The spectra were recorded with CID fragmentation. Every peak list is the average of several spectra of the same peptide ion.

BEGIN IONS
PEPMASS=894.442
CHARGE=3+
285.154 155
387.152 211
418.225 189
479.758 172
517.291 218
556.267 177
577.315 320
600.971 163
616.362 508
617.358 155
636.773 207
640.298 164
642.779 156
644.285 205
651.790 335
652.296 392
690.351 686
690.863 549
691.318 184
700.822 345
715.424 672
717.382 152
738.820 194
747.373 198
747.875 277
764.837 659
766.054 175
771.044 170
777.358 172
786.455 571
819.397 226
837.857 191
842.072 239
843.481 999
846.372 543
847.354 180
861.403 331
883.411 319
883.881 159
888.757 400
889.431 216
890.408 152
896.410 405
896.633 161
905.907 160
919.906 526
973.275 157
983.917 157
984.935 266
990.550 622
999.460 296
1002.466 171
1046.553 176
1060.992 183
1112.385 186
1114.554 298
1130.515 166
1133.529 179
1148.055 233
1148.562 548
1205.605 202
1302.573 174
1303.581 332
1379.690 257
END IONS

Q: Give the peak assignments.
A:
ion	m/z
y4	418.225
y5 +V	517.291
y6 +V	616.362
y7 +V	715.424
y8 +A	786.455
y9 +G	843.481
y10 +F	990.550
y11^2+ +Y	577.315
y13 +PE	1379.690
y13^2+	690.351
y14^2+ +N	747.373
y21^2+	1148.055
b4	387.152
b7 +PGV	640.298
b8 +H	777.358
b10 +PQ	1002.466
b12 +WN	1302.573
b12^2+	651.790
b14^2+ +PE	764.837
b15^2+ +Y	846.372
b16^2+ +F	919.906
b18^2+ +GA	983.917
b12-H2O^2+	642.779
b13-H2O^2+	691.318
b15-NH3^2+	837.857
parent-NH3^3+	888.757
y6 M+1	617.358
b12^2+ M+1	652.296
y13^2+ M+1	690.863
y14^2+ M+1	747.875
y21^2+ M+1	1148.562

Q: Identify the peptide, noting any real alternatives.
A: TGNNPGVHPQWNPEYFGAVVVVN[Deamidated]GK 0.99